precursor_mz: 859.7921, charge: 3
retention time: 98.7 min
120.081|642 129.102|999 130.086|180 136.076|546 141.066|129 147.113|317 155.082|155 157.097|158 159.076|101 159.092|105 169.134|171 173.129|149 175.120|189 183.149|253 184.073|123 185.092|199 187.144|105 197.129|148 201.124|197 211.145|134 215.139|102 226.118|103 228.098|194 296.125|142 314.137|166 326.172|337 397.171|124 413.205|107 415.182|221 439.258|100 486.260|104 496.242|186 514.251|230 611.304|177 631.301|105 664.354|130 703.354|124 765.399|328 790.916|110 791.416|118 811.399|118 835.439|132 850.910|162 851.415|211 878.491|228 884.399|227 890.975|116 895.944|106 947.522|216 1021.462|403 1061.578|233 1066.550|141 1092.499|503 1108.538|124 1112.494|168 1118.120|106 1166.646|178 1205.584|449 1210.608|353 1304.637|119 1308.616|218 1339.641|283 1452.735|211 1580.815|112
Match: GTSPLDILSIKIEGSGMLTTTDSIK, probability 0.99
Modifications: none; Molecular formula: C111H193N27O40S; Matched intensity: 40%; Cleavages seen: 15 of 24; Protein match: Vitellogenin domain-containing protein (LOC127368055, A0A8P4GC27); Position in protein: 1324-1348; Protein's organism: Dicentrarchus labrax; Residues the ladder does not order: G1-T2, D6-I7, S9-I10, G14-S15, G16-M17, T20-I24
Annotation: 147.113: y1; 664.354: y6; 765.399: y7; 878.491: y8; 1066.550: y10; 1210.608: y12; 1339.641: y13; 1452.735: y14; 1580.815: y15; 790.916: y15²⁺; 890.975: y17²⁺; 947.522: y18²⁺; 1061.578: y20²⁺; 1118.120: y21²⁺; 1166.646: y22²⁺; 159.076: b2; 129.102: y1-H2O; 130.086: y1-NH3; 141.066: b2-H2O; 228.098: b3-H2O; 326.172: int PLD; 413.205: int SPLD; 439.258: int PLDI; 791.416: y15²⁺ M+1

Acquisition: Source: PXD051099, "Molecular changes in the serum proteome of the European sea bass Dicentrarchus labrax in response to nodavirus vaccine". Derived from Dicentrarchus labrax. Proteolysis: trypsin. Instrument used: Orbitrap Exploris 480.